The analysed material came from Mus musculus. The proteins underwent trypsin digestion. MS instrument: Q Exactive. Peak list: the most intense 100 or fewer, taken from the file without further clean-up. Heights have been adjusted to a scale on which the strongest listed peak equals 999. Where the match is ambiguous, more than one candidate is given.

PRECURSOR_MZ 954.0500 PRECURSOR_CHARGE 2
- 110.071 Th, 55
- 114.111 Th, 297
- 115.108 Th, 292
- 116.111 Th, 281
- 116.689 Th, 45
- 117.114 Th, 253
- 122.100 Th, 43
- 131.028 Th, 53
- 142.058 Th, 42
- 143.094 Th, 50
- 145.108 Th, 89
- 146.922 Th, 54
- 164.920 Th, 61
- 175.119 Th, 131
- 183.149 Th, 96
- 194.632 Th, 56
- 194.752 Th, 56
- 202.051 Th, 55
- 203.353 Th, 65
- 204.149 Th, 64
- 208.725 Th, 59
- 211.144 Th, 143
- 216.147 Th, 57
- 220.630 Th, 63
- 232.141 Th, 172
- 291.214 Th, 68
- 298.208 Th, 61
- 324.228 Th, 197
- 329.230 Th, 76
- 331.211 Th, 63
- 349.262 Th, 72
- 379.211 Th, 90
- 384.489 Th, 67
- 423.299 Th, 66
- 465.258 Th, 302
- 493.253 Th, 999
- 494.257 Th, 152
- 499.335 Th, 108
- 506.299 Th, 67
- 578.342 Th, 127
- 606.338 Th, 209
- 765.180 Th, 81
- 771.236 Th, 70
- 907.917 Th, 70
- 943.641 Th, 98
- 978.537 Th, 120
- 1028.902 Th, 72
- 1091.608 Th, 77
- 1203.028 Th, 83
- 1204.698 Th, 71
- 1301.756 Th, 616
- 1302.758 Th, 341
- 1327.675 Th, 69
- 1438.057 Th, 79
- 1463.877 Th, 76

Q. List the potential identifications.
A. {"[iTRAQ4plex]-SFNIPLLVLGGGGYTVR": "very high"}

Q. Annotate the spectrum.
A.
175.119	y1 +R
978.537	y10
1204.698	y12 +LL
1301.756	y13 +P
232.141	b1 +[iTRAQ4plex]-S
379.211	b2 +F
493.253	b3 +N
606.338	b4 +I
204.149	a1
465.258	a3
578.342	a4
183.149	IP-CO internal
211.144	IP internal
324.228	IPL internal
423.299	PLLV internal
145.108	whole tag
114.111	tag reporter
115.108	tag reporter
116.111	tag reporter
117.114	tag reporter
494.257	b3 isotope
1302.758	y13 isotope

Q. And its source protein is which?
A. Histone deacetylase 3 (Hdac3, O88895), residues 285 to 301.

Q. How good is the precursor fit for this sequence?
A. Calculation gives m/z 954.0472, hence an error of +3.0 ppm.